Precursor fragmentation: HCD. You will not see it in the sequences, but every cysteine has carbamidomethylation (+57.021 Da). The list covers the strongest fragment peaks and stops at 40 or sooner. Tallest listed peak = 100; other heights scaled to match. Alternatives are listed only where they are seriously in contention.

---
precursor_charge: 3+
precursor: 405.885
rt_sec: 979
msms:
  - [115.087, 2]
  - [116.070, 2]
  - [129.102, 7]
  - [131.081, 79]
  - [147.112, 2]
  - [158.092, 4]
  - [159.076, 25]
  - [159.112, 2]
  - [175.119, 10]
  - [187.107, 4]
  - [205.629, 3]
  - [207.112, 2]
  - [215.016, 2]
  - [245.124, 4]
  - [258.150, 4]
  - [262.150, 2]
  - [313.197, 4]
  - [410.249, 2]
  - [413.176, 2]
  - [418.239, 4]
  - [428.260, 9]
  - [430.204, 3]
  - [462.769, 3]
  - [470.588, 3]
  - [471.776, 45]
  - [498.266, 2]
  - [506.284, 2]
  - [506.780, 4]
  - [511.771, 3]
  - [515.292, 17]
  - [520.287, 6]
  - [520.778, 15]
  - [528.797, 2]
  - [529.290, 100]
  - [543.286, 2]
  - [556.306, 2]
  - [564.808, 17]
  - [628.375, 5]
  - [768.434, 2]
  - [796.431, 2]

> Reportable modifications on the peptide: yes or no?
Yes. On the peptide: deamidation on N3.

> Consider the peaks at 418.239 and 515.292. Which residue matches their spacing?
A difference of 97.053 is observed; it matches proline (P), residue mass 97.053.

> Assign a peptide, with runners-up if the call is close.
SAN(+0.98)SARLPGVSR
Conf.: 99%

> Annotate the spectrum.
y10++ (529.290), a2 (131.081), y9++ (471.776), b2 (159.076), y5 (515.292), y11++ (564.808), y10-NH3++ (520.778), y1 (175.119), y8++ (428.260), y10-H2O++ (520.287), y6 (628.375), y4 (418.239), internal VS (187.107), y5++ (258.150), y2-NH3 (245.124), y1-NH3 (158.092), internal N(+0.98)SAR (430.204), y9-H2O++ (462.769), y2 (262.150), y5-NH3 (498.266), internal VS-CO (159.112)

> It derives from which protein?
Keratin, type II cytoskeletal 6A (KRT6A, P02538), residues 19 to 30; number of other genes with the same peptide: 2.

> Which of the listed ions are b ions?
b2.